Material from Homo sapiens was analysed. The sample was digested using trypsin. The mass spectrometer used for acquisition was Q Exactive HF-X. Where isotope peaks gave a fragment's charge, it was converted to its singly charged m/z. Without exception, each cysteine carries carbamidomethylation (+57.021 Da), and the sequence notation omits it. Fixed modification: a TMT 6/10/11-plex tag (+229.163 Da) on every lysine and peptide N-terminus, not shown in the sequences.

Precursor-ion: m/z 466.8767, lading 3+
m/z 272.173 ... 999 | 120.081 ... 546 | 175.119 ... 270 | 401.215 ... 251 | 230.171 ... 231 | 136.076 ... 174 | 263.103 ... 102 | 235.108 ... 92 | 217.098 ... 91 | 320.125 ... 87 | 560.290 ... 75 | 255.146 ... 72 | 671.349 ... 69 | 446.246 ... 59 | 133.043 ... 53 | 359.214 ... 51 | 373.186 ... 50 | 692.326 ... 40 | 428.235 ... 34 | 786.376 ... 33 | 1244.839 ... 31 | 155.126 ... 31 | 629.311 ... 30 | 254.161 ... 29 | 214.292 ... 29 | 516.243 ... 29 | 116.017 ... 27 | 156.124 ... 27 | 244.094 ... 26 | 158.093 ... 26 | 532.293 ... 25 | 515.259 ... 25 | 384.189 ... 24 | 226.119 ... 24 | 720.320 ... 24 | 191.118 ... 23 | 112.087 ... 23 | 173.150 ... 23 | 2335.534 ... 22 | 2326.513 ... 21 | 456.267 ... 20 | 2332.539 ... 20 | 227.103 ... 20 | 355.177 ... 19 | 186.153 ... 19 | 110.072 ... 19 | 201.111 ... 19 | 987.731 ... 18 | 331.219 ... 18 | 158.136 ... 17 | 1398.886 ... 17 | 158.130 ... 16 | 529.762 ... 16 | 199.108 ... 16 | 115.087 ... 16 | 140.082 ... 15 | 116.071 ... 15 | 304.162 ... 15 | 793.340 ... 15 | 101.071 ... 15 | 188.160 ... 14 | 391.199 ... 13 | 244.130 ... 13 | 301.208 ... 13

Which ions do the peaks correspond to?
175.119 -> y(1), 304.162 -> y(2), 401.215 -> y(3), 201.111 -> y(3)++, 516.243 -> y(4), 359.214 -> b(1), 446.246 -> b(2), 560.290 -> b(3), 720.320 -> b(4), 158.093 -> y(1)-NH3, 384.189 -> y(3)-NH3, 428.235 -> b(2)-H2O, 331.219 -> a(1), 532.293 -> a(3), 692.326 -> a(4), 112.087 -> immonium R-NH3, 133.043 -> immonium C(cam), 136.076 -> immonium Y, 230.171 -> tag ion

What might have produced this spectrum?
ESNCYDPER
Confidence in the match: near certain
Other contenders: n/a

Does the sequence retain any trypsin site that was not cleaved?
Missed sites: 0.

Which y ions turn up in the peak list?
y1, y2, y3 and y4.

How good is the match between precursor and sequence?
The computed m/z is 466.8768; the error is therefore -0.1 ppm.

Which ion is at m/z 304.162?
The ion observed at m/z 304.162 is y(2). It represents the last 2 residues (ER), charge 1+.